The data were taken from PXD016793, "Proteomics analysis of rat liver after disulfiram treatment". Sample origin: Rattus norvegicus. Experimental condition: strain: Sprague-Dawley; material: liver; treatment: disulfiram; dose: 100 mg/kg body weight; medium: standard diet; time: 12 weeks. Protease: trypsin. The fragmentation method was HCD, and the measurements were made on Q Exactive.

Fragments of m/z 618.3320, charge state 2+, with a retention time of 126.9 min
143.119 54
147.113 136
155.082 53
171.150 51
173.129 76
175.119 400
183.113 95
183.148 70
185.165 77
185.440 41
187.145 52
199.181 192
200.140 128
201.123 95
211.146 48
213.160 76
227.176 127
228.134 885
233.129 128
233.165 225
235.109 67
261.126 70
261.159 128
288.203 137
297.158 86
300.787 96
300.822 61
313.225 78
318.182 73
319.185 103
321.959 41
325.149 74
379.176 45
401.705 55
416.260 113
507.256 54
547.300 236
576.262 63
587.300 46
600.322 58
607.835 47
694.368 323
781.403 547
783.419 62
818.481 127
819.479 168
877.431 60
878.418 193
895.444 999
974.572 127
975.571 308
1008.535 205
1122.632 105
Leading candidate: GGLLNSFMQLR (0.99)
Molecular formula: C54H90N16O15S
Calculated mass: 1234.6492 Da
Precursor mass error: +0.2 ppm
Bond coverage: 8 of 10
Neutral mass: 1234.649 Da
Order not fixed by the main ion series: G1-L3
Interpreted peaks: y1 = 175.12, y2 = 288.20, y3 = 416.26, y4 = 547.30, y5 = 694.37, y6 = 781.40, y7 = 895.44, y8 = 1008.54, b3 = 228.13, y7-18 = 877.43, y7-17 = 878.42, a3 = 200.14, int. LL-28 = 199.18, int. LL = 227.18, int. SF = 235.11